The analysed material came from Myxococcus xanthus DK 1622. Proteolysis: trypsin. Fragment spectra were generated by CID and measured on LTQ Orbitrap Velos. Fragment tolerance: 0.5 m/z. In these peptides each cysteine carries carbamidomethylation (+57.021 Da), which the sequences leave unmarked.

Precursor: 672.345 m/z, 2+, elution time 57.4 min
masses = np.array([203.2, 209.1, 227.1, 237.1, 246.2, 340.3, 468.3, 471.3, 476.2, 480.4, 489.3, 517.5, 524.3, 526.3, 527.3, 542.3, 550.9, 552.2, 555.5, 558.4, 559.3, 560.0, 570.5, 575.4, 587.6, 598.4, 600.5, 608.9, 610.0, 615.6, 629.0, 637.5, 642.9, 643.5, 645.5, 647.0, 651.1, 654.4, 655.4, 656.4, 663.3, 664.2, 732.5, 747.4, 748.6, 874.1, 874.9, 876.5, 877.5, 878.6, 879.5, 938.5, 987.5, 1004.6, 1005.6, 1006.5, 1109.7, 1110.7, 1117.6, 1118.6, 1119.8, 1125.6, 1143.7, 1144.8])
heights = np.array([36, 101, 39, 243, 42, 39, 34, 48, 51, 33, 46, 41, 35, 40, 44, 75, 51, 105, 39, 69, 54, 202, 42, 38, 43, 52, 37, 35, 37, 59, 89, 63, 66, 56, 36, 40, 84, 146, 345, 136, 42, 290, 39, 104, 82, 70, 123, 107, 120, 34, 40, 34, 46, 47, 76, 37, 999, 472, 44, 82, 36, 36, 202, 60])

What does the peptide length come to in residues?
12 amino acid residues.

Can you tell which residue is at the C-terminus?
Arginine, written R.

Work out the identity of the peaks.
209.1: b(2)-H2O
227.1: b(2)
246.2: y(2)
340.3: b(3)
468.3: b(4)
476.2: y(4)
575.4: y(5)
637.5: b(6)-NH3
654.4: b(6)
747.4: y(7)
876.5: y(8)
987.5: y(9)-NH3
1004.6: y(9)
1117.6: y(10)

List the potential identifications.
{"ILLQEGDVDDAR": "confident, 99%"}

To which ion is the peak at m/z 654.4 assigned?
Peak m/z 654.4 -> b(6): the first 6 residues (ILLQEG), charge 1+.

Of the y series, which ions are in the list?
y2, y4, y5, y7, y8, y9 and y10.

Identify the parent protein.
Adventurous gliding motility protein AglT (aglT, Q1D2U6), residues 239 to 250.